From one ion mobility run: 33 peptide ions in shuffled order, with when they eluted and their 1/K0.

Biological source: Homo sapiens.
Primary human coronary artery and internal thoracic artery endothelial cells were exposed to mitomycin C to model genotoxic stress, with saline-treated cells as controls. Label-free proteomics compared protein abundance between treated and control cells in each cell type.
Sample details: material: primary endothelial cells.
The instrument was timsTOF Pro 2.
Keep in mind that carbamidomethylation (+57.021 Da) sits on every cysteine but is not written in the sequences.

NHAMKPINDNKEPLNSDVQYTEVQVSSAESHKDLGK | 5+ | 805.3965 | 25.0 min | 1.065
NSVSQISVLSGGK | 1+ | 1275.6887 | 24.7 min | 1.551
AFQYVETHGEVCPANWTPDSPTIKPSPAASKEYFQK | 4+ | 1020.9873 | 38.2 min | 1.028
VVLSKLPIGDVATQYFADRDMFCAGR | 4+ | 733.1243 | 55.4 min | 0.915
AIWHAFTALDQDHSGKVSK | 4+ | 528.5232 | 28.0 min | 0.792
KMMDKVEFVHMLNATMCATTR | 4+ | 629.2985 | 44.0 min | 0.855
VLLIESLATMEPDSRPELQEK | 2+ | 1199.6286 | 52.7 min | 1.315
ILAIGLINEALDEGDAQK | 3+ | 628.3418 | 58.7 min | 0.875
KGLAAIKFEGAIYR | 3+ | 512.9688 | 29.7 min | 0.845
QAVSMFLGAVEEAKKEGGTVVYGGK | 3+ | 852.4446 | 49.8 min | 1.026
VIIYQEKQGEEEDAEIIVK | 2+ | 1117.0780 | 30.5 min | 1.220
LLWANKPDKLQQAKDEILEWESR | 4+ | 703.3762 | 46.1 min | 0.932
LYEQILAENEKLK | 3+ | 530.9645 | 29.3 min | 0.818
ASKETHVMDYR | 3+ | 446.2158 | 8.2 min | 0.774
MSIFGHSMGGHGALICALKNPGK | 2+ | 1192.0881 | 36.9 min | 1.253
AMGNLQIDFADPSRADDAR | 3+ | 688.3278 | 37.1 min | 0.906
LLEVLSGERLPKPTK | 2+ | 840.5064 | 31.5 min | 1.110
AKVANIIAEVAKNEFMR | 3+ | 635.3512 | 48.2 min | 0.894
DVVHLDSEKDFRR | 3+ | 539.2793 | 15.8 min | 0.811
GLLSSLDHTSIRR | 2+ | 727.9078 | 25.3 min | 1.017
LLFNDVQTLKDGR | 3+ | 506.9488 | 33.1 min | 0.816
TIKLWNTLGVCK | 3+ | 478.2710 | 37.7 min | 0.757
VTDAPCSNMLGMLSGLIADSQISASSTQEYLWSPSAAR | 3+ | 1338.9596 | 63.7 min | 1.183
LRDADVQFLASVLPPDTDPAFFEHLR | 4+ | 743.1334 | 60.1 min | 0.994
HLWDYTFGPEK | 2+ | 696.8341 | 35.4 min | 0.966
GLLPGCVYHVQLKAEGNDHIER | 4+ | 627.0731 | 31.8 min | 0.886
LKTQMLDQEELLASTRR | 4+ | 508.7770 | 29.3 min | 0.802
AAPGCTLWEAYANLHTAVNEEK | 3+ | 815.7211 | 49.1 min | 0.978
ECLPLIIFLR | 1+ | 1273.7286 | 61.8 min | 1.547
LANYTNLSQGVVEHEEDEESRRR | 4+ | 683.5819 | 22.1 min | 0.884
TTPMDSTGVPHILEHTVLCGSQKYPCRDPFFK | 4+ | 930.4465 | 47.8 min | 1.074
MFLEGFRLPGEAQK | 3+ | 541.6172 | 48.0 min | 0.808
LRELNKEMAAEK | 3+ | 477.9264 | 9.8 min | 0.806